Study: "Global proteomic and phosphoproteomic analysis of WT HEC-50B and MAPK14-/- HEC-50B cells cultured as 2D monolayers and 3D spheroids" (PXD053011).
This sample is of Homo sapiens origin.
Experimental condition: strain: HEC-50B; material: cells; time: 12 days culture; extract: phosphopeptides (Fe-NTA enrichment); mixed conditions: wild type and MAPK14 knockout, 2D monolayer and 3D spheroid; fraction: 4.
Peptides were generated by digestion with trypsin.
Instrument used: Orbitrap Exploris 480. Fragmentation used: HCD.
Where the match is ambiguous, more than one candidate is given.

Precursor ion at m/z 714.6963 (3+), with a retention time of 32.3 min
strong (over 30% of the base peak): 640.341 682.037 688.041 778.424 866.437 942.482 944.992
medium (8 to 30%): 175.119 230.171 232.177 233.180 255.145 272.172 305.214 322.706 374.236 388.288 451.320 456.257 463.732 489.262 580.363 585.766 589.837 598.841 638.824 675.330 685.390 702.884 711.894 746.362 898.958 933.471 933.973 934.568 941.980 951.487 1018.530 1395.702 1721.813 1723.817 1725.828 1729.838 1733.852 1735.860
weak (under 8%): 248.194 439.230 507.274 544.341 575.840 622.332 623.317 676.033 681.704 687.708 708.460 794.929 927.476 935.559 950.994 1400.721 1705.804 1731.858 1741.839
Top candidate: (tmtpro)-S(ph)DGEAK(tmtpro)PEPSPSPR [very strong]
PTMs: a TMTpro tag on the N-terminus, phosphorylation on S1 and a TMTpro tag on K6
Formula: C76[13C]14H147N20[15N]4O33P
Organism: Homo sapiens
Stretches of unproven order: S1-D2, G3-E4, A5-K6, P7-E8, P9-S10, P11-S12
Assigned peaks:
| m/z | ion |
|---|---|
| 175.119 | y1 |
| 255.145 | y2-NH3 |
| 272.172 | y2 |
| 305.214 | intact tag |
| 439.230 | y4-NH3 |
| 456.257 | y4 |
| 489.262 | b2-H3PO4 |
| 589.837 | b6-H3PO4^2 |
| 622.332 | y6-H2O |
| 623.317 | y6-NH3 |
| 638.824 | b6^2 |
| 640.341 | y6 |
| 675.330 | b4-H3PO4 |
| 682.037 | precursor-H3PO4^3 |
| 685.390 | y10^2 |
| 702.884 | b8-H3PO4^2 |
| 746.362 | b5-H3PO4 |
| 778.424 | y12^2 |
| 794.929 | b10-H3PO4^2 |
| 866.437 | y8 |